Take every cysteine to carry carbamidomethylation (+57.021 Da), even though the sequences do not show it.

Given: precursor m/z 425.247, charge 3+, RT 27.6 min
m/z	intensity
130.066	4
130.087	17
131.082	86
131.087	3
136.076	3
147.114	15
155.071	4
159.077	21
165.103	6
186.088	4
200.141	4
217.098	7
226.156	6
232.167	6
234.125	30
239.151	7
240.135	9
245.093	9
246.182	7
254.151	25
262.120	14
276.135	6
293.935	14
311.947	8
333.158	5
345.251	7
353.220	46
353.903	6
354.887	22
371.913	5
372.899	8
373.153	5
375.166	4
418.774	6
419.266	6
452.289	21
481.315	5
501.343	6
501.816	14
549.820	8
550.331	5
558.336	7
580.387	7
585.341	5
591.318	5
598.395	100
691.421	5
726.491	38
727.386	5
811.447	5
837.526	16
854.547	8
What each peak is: 147.114: y1, 246.182: y2, 345.251: y3, 501.343: y4, 598.395: y5, 726.491: y6, 854.547: y7, 558.336: y9++, 159.077: b2, 130.087: y1-NH3, 837.526: y7-NH3, 419.266: y7-NH3++, 549.820: y9-NH3++, 585.341: y10-NH3++, 131.082: a2, 186.088: internal-AN, 226.156: internal-KP, 234.125: internal-NF-CO, 254.151: internal-PK[+27.9949], 262.120: internal-NF, 276.135: internal-FQ, 333.158: internal-ANF, 353.220: internal-PK[+27.9949]V, 452.289: internal-PK[+27.9949]VV, 481.315: internal-KPK[+27.9949]V
Sequences that fit:
1. SANFQKPK[+27.9949]VVK 0.90
Modified residues: formylation on K8
Bond coverage: 8 of 10
Protein: Myosin-2 (Myh2, G3UW82)
Residues: 563-573
Species: Mus musculus
Observed mass: 1272.719 Da
Order not shown by the fragments: S1-A2, N3-F4

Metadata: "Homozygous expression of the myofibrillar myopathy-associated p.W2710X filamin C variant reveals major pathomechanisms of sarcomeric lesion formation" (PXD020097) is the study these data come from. Material from Mus musculus was analysed. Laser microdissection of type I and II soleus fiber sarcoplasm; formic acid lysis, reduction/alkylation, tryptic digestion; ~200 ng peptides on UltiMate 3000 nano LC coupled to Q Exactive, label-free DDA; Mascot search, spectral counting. Sample details: material: soleus muscle fiber sarcoplasm, laser-microdissected; extract: tryptic digest. Digestion enzyme: trypsin. Spectra from Q Exactive.